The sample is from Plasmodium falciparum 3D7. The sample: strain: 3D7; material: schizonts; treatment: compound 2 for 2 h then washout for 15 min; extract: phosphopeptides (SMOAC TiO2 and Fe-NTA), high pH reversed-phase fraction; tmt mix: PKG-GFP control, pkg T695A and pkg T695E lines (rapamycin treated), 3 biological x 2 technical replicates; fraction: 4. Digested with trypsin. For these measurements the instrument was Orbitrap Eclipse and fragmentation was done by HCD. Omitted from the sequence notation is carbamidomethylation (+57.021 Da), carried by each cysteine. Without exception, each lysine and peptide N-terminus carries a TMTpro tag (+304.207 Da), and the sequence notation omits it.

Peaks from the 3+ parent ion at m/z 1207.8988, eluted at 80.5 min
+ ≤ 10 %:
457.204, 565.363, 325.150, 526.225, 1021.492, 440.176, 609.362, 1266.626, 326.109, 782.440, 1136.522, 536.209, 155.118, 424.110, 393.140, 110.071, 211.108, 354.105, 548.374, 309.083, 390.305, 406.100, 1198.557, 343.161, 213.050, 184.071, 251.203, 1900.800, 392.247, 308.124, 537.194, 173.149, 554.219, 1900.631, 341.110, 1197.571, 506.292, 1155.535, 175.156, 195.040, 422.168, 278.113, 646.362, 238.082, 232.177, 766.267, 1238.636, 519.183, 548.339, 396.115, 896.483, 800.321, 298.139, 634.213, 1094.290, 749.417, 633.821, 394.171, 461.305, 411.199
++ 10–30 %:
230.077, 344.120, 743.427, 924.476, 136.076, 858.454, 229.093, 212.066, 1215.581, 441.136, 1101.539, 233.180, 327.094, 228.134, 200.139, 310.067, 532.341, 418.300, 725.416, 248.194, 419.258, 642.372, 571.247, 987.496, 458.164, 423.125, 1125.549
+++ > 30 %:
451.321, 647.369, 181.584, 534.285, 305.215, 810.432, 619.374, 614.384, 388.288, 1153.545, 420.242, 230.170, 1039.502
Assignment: DNIYNDNINNDNINNDNINNEDEYK
How sure: 0.99
Molecular formula: C138[13C]14H231N39[15N]4O59 | Precursor mass error: -0.1 ppm | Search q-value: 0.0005 | Source protein: Merozoite surface protein 10 (PF3D7_0620400, C6KT44) | Location: 63-87 | Taxon: Plasmodium falciparum | Measured neutral mass: 3620.675 Da | Order not fixed by the main ion series: N9-I18
Peak labels:
mz,ion
451.321,y1
647.369,b3
534.285,b2
305.215,intact tag
810.432,b4
619.374,a3
614.384,y2
1153.545,b7
420.242,b1
1039.502,b6
230.077,internal ND
344.120,internal NDN
743.427,y3
924.476,b5
136.076,Y immonium
858.454,y4
229.093,internal NN
1215.581,y7
1101.539,y6
228.134,internal NI
200.139,internal NI-CO
725.416,y3-H2O
987.496,y5
458.164,internal NNDN
1125.549,a7
457.204,internal NDNI
1021.492,b6-H2O
1266.626,b8
782.440,a4
1136.522,b7-NH3
393.140,internal YND
1198.557,y7-NH3
343.161,internal DNI
392.247,a1
1197.571,y7-H2O
506.292,a2
278.113,internal YN
1238.636,a8
896.483,a5